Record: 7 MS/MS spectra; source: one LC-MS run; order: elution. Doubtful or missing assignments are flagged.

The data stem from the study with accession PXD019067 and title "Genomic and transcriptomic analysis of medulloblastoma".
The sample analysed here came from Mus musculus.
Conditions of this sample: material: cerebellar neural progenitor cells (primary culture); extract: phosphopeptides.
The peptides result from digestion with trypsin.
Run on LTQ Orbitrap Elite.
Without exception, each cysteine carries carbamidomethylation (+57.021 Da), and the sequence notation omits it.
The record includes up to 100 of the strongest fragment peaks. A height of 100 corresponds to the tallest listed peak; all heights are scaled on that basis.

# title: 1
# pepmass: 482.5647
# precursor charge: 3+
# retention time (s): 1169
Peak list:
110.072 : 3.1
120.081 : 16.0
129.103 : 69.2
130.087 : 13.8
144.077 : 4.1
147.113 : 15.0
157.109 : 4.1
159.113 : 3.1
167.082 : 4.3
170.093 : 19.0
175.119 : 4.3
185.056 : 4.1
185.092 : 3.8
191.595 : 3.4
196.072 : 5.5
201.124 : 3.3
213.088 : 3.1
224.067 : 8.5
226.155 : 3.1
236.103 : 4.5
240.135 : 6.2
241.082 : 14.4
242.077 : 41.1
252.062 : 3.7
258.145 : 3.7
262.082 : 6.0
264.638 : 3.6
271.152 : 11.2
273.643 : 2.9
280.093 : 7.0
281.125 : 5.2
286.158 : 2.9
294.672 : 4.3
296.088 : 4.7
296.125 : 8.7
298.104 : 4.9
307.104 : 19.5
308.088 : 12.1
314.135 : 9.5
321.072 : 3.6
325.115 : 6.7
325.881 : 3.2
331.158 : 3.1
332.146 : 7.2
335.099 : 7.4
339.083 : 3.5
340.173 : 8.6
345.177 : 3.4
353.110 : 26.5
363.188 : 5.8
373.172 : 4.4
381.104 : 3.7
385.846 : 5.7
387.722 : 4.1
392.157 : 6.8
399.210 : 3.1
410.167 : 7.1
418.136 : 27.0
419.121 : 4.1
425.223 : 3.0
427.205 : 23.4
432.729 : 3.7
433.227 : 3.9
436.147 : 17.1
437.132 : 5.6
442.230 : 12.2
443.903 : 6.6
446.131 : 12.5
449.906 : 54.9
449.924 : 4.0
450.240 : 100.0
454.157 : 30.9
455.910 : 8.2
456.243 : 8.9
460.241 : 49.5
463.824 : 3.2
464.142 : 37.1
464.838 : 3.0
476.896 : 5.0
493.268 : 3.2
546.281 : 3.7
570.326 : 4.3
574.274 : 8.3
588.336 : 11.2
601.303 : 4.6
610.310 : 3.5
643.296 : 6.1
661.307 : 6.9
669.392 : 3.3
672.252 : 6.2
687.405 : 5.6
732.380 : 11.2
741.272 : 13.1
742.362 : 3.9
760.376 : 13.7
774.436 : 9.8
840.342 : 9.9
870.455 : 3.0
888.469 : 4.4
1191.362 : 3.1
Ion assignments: y1 +K = 147.113; y3 +SE = 363.188; y4 +P = 460.241; y5 +K = 588.336; y5^2 = 294.672; y6 +V = 687.405; y7 +S = 774.436; y7^2 = 387.722; b2 +RN = 271.152; b5 +S(+79.97)SF = 672.252; y1-18 = 129.103; y1-17 = 130.087; y2-18 = 258.145; y3-18 = 345.177; y4-18 = 442.230; y5-18 = 570.326; y5-17^2 = 286.158; y6-18 = 669.392; b3-98 = 340.173; b4-98 = 427.205; b5-98 = 574.274; b6-98 = 661.307; b6-18 = 741.272; b6-98^2 = 331.158; b7-98 = 760.376; b7-18 = 840.342; b8-98 = 888.469; b9-98^2 = 493.268; b11-98^2 = 601.303; prec-98^3 = 449.906; int. PSE-18 = 296.125; int. PSE = 314.135; Imm-F = 120.081
Rank 1: RNS(+79.97)SFSVKPSEK (80%) / RNSS(+79.97)FSVKPSEK (20%)
Source protein: DENN domain containing 4A (Dennd4a, E9Q8V6)
Species: Mus musculus

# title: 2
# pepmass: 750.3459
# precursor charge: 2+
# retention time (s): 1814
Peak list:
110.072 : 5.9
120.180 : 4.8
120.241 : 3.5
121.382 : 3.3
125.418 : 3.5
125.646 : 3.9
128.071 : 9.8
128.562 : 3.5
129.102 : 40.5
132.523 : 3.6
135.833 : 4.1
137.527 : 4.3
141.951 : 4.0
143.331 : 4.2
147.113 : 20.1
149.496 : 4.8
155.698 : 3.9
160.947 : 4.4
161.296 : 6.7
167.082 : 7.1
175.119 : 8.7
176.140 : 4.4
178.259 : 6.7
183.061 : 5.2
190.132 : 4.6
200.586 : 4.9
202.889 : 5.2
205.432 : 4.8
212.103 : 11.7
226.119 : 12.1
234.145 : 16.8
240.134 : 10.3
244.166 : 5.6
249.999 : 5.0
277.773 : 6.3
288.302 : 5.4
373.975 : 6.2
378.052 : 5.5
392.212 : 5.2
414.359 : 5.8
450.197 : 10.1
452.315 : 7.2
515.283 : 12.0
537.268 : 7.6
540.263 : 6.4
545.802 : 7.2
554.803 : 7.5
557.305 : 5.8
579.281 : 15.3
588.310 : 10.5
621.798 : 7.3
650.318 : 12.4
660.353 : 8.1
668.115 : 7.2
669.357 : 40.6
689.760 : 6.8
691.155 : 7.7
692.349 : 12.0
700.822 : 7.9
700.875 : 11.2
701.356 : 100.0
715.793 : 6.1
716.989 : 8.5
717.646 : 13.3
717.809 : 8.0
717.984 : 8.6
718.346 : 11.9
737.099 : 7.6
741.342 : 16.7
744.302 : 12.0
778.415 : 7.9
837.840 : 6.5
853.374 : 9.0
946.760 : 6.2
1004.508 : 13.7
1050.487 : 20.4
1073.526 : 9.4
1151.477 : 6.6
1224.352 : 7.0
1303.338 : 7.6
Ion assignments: y1 +K = 147.113; y2 +S = 234.145; y5 +PM(+15.99)T = 579.281; y6 +A = 650.318; y7 +K = 778.415; y9 +PE = 1004.508; y1-18 = 129.102; y5-64 = 515.283; y10-98 = 1073.526; y10-98^2 = 537.268; b3-18 = 212.103; prec-98^2 = 701.356; prec-64^2 = 718.346; prec-18^2 = 741.342
Rank 1: ASAVS(+79.97)PEKAPM(+15.99)TSK (98%)
Precursor error: +2.3 ppm
Source protein: Treacle protein (Tcof1, O08784)
Species: Mus musculus

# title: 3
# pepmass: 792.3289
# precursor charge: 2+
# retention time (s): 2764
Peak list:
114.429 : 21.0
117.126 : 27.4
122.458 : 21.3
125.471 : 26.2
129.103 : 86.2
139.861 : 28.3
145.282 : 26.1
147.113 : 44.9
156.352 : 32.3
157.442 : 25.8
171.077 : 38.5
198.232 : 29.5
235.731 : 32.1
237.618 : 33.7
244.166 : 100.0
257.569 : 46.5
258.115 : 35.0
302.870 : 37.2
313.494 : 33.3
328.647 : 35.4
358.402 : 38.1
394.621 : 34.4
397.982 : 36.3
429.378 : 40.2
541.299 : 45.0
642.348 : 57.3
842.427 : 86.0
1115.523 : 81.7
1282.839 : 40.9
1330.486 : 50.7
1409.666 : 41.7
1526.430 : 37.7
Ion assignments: y1 +K = 147.113; y2 +P = 244.166; y5 +PEA = 541.299; y6 +T = 642.348; y8 +AE = 842.427; y11 +GSE = 1115.523; y1-18 = 129.103
Rank 1: T(+79.97)ASEGSEAETPEAPK (60%) / TAS(+79.97)EGSEAETPEAPK (30%)
Source protein: La-related protein 7 (Larp7, Q05CL8)
Species: Mus musculus

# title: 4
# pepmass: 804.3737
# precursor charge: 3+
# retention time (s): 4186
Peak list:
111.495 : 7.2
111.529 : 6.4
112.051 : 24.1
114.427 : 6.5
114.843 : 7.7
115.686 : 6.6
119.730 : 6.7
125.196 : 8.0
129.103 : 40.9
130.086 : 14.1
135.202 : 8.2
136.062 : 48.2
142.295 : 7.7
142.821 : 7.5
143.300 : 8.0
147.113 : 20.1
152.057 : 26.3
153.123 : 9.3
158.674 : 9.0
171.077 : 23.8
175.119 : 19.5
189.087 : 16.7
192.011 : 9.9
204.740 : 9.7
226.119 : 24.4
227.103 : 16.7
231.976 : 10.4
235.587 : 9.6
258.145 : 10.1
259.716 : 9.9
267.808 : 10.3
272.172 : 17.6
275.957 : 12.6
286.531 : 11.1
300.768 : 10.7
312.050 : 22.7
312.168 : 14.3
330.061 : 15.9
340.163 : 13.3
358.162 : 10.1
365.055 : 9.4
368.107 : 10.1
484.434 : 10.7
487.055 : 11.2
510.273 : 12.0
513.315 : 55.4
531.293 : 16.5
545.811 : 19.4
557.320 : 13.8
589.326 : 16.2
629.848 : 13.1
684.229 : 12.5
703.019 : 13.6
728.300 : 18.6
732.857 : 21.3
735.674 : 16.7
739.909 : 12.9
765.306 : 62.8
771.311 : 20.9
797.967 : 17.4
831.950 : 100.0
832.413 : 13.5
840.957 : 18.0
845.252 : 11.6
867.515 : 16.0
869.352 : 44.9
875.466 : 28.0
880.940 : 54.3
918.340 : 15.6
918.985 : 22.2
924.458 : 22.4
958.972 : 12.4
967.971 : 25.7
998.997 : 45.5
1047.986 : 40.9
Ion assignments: y1 +R = 175.119; y4 +PQI = 513.315; y7 +PTR = 867.515; y15^2 = 832.413; y16^2 +P = 880.940; y17^2 +S = 924.458; y18^2 +S = 967.971; y19^2 +C = 1047.986; b2 +TS = 189.087; y10-98^2 = 545.811; y11-98^2 = 589.326; y14-98^2 = 739.909; y16-98^2 = 831.950; y17-98^2 = 875.466; y18-98^2 = 918.985; y18-18^2 = 958.972; y19-98^2 = 998.997; b2-18 = 171.077
Rank 1: TSQCSSPSLSTSPGS(+79.97)PTRPQIR (90%) / TSQCSSPSLSTS(+79.97)PGSPTRPQIR (5%)
Precursor error: +1.9 ppm
Source protein: Zinc finger E-box-binding homeobox 1 (Zeb1, Q64318)
Species: Mus musculus

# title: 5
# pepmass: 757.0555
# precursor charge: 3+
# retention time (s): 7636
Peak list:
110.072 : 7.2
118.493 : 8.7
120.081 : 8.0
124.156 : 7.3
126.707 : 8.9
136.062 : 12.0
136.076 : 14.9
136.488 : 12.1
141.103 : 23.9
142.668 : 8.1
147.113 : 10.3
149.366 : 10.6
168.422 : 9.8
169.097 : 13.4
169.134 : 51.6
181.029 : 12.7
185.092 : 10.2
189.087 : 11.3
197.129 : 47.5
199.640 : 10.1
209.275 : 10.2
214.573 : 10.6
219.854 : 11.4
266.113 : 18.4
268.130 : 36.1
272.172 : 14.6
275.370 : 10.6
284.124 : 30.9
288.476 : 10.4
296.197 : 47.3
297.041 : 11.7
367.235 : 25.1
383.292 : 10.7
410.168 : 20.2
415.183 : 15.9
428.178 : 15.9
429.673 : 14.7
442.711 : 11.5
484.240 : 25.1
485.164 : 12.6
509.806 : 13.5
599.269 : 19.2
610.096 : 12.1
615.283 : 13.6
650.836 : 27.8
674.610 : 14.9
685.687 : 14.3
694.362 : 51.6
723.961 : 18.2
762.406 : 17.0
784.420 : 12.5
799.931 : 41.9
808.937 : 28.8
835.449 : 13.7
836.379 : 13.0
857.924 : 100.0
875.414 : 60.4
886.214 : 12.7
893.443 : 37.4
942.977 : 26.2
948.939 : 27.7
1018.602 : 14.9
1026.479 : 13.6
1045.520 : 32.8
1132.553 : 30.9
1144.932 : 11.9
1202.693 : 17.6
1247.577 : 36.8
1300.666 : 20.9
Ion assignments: y1 +K = 147.113; y11 = 1300.666; y11^2 = 650.836; y15^2 = 857.924; y16^2 +A = 893.443; y17^2 +V = 942.977; y19^3 +PV = 694.362; b2 +TS = 189.087; b18^2 = 948.939; y9-98 = 1018.602; y9-98^2 = 509.806; y11-98 = 1202.693; y15-98^2 = 808.937; b3-18 = 268.130; int. PVV = 296.197; int. PVVA = 367.235; int. PTSE = 415.183; int. PTSEPS = 599.269; Imm-H = 110.072
Rank 1: TSPVVAPTSEPSS(+79.97)PLHTQLLK (65%) / TSPVVAPTSEPSSPLHT(+79.97)QLLK (25%)
Source protein: SLIT-ROBO Rho GTPase-activating protein 2 (Srgap2, Q91Z67)
Species: Mus musculus

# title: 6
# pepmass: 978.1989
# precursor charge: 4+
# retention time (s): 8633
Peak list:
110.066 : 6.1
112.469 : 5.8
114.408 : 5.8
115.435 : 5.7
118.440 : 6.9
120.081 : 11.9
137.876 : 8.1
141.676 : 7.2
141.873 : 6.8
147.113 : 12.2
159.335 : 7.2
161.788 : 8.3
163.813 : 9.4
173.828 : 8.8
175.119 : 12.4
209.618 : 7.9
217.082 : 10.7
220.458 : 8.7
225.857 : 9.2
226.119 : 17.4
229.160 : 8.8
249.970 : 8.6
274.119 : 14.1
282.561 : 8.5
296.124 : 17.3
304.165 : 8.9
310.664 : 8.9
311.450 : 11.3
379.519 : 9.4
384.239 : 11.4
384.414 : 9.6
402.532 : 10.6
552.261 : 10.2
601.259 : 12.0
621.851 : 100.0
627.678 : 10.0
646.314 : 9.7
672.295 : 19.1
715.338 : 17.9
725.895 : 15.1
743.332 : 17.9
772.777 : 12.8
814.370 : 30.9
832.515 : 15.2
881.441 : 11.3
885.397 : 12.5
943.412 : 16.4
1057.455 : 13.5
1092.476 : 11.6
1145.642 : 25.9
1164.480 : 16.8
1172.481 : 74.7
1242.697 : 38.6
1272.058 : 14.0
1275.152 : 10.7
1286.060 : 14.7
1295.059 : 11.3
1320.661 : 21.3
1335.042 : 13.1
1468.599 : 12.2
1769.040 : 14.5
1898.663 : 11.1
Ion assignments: y1 +K = 147.113; y8 = 832.515; y11 +PDT = 1145.642; y12 +P = 1242.697; y12^2 = 621.851; b5 = 601.259; b6 +A = 672.295; b7 +A = 743.332; b8 +A = 814.370; b9 +E = 943.412; b10 +N = 1057.455; b11 +D = 1172.481; y14-17^2 = 725.895; y26-98^2 = 1320.661; a7 = 715.338; int. DT = 217.082; int. PQ = 226.119
Rank 1: DREEAAAAENDPES(+79.97)PAEASDHGLPQPPDTSTVSVIVK (75%) / DREEAAAAENDPESPAEAS(+79.97)DHGLPQPPDTSTVSVIVK (15%)

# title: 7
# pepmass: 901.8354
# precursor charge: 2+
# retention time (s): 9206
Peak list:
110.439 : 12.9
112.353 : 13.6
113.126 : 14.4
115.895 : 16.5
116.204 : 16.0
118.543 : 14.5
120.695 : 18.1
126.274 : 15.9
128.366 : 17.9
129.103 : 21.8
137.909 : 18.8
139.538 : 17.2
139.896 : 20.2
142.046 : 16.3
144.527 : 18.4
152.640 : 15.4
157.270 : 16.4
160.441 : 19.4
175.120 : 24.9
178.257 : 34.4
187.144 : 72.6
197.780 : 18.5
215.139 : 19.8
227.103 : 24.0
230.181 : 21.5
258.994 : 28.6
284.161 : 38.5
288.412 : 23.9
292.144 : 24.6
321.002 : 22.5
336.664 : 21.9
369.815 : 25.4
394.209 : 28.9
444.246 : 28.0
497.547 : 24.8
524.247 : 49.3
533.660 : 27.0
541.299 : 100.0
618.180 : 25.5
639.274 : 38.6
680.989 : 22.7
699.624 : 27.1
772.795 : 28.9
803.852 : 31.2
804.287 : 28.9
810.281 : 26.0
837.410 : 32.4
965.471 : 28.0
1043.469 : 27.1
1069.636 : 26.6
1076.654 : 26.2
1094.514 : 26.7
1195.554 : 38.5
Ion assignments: y1 +R = 175.120; y4 +FSD = 524.247; y5 +D = 639.274; y7 +VV = 837.410; y8 +Q = 965.471; y9 +E = 1094.514; y10 +T = 1195.554
Rank 1: S(+79.97)S(+79.97)GSETEQVVDFSDR (45%) / S(+79.97)SGS(+79.97)ETEQVVDFSDR (35%) / SS(+79.97)GS(+79.97)ETEQVVDFSDR (15%)
Source protein: Histone acetyltransferase KAT7 (Kat7, Q5SVQ0)
Species: Mus musculus